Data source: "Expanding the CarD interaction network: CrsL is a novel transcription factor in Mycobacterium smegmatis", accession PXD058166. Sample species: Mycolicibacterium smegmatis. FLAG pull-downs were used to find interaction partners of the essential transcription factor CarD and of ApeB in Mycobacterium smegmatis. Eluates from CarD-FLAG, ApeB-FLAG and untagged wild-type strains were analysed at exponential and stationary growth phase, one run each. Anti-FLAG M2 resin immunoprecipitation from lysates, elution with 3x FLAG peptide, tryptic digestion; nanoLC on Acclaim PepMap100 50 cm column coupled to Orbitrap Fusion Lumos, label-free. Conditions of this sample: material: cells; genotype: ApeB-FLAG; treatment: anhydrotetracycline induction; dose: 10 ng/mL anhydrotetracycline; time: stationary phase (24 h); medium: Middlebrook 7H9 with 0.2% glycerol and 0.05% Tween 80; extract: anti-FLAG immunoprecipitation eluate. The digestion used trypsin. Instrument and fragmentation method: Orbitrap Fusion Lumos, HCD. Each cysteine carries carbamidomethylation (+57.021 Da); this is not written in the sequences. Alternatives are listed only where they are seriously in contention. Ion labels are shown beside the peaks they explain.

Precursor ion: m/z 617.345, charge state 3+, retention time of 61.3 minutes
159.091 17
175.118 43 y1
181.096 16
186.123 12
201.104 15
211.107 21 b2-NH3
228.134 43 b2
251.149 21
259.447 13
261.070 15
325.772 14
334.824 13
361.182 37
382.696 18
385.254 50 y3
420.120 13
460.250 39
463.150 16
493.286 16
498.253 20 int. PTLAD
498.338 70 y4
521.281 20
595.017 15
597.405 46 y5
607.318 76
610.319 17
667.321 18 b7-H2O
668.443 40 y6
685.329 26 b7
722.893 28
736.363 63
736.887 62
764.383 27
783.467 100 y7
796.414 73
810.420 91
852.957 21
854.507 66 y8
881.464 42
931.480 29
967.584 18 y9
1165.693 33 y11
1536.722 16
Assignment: VQTGAPMPTLADAVLPLR (firm)
PTMs: none; Chemical formula: C82H140N22O24S; Calculated mass: 1849.0132 Da; Share of listed intensity explained: 41%; Backbone bonds with an ion: 10 of 17; Protein match: Molybdopterin molybdenumtransferase (moeA1, I7GE74); Protein positions: 100-117; Neutral mass: 1849.013 Da; Residues the ladder does not order: V1-Q2, T3-M7, P8-T9, P16-L17
Probably co-isolated: HLNGVWGLGERPGVFIEFVADR, charge 4, m/z 617.83; its peaks: b2 251.149, y3 361.182, y4 460.250, b5 521.281, y5 607.318, y6 736.363, b7 764.383